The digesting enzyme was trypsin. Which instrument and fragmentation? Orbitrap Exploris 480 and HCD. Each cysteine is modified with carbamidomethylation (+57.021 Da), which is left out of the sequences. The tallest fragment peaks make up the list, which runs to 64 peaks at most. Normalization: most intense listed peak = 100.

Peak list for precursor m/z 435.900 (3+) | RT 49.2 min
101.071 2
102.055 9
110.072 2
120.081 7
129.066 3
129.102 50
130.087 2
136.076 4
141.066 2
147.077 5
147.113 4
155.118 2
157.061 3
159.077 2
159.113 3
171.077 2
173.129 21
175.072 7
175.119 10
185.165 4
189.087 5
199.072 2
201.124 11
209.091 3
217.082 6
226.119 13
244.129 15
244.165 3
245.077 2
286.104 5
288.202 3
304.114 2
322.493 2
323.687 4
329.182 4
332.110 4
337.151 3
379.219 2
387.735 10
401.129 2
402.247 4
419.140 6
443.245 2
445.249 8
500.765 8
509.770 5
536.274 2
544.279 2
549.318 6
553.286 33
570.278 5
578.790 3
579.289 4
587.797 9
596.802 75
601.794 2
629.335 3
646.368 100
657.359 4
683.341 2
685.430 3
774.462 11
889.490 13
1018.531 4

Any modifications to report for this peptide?
No, none to report.

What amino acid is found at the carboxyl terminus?
Arginine, symbol R.

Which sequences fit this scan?
1. ISSEDKPFNLR	99%

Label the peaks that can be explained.
102.055 = imm E, 120.081 = imm F, 147.077 = SS-CO internal, 157.061 = SS-H2O internal, 173.129 = a2, 175.072 = SS internal, 175.119 = y1, 189.087 = SE-CO internal, 199.072 = SE-H2O internal, 201.124 = b2, 217.082 = SE internal, 244.129 = DK internal, 245.077 = ED internal, 286.104 = SSE-H2O internal, 288.202 = y2, 304.114 = SSE internal, 323.687 = y5^2, 332.110 = SED internal, 379.219 = y6-NH3^2, 387.735 = y6^2, 402.247 = y3, 419.140 = SSED internal, 445.249 = y7^2, 500.765 = y8-H2O^2, 509.770 = y8^2, 544.279 = y9-H2O^2, 549.318 = y4, 553.286 = y9^2, 587.797 = y10-H2O^2, 596.802 = y10^2, 629.335 = y5-NH3, 646.368 = y5, 774.462 = y6, 889.490 = y7, 1018.531 = y8

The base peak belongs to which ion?
Peak m/z 646.368 -> y5: the last 5 residues (PFNLR), charge 1+.

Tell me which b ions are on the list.
b2.

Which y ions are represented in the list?
y1, y2, y3, y4, y5, y6, y7, y8, y9 and y10.